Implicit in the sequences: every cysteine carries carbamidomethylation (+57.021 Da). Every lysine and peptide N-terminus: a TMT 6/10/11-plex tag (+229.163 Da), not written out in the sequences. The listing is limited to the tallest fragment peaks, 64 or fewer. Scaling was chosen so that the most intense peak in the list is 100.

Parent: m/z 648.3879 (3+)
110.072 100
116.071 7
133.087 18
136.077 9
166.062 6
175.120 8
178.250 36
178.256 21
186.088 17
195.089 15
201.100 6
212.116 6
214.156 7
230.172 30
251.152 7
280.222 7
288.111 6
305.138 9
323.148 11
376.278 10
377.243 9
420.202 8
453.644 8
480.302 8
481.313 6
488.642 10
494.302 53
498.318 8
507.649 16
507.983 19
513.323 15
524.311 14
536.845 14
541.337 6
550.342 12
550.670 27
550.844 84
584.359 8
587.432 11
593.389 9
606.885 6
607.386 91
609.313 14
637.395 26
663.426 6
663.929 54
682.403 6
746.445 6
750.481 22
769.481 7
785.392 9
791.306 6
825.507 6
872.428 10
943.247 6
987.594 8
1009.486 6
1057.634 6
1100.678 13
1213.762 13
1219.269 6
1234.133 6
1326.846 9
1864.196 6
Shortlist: unidentified

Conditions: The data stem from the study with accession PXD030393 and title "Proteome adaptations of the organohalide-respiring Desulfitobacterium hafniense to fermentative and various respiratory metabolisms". Origin (species): Desulfitobacterium hafniense DCB-2. Sample conditions: strain: DCB-2; material: cells; extract: OFF-Gel peptide fraction; fraction: 09. Protein cleavage by trypsin. Instrument: Orbitrap Fusion Lumos; fragmentation: HCD.